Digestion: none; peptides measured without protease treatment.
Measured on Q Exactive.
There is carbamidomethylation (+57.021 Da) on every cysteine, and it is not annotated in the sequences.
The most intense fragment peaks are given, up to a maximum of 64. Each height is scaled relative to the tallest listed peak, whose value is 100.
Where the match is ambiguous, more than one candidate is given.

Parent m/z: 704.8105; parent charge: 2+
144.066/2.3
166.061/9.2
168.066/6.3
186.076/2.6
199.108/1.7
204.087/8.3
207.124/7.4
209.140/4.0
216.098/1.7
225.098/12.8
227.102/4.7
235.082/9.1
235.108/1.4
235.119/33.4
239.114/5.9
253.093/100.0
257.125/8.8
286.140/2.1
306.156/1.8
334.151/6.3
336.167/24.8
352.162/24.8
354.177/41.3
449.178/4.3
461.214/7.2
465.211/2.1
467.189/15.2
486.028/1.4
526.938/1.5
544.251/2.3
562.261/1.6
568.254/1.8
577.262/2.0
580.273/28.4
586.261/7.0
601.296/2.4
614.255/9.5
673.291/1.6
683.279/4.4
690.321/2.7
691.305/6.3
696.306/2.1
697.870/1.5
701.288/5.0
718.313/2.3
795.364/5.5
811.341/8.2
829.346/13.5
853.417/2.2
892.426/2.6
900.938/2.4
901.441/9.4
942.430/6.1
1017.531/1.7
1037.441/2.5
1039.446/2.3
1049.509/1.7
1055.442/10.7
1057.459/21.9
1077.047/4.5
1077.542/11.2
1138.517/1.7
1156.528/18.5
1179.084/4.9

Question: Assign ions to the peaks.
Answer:
m/z 257.125: y2 +HT
m/z 354.177: y3 +P
m/z 580.273: y5 +PE
m/z 795.364: y7 +SQ
m/z 942.430: y8 +F
m/z 1057.459: y9 +D
m/z 1156.528: y10 +V
m/z 253.093: b2 +DH
m/z 352.162: b3 +V
m/z 467.189: b4 +D
m/z 614.255: b5 +F
m/z 701.288: b6 +S
m/z 829.346: b7 +Q
m/z 1055.442: b9 +PE
m/z 239.114: y2-H2O
m/z 336.167: y3-H2O
m/z 465.211: y4-H2O
m/z 562.261: y5-H2O
m/z 690.321: y6-H2O
m/z 691.305: y6-NH3
m/z 1039.446: y9-H2O
m/z 1138.517: y10-H2O
m/z 235.082: b2-H2O
m/z 334.151: b3-H2O
m/z 449.178: b4-H2O
m/z 683.279: b6-H2O
m/z 811.341: b7-H2O
m/z 1037.441: b9-H2O
m/z 225.098: a2
m/z 586.261: a5
m/z 673.291: a6
m/z 199.108: int PE-CO
m/z 207.124: int PH-CO
m/z 216.098: int SQ
m/z 227.102: int PE
m/z 235.108: int FS
m/z 235.119: int PH
m/z 461.214: int PEPH

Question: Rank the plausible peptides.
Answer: DHVDFSQPEPHT
Estimated probability: 99%
Other possibilities: -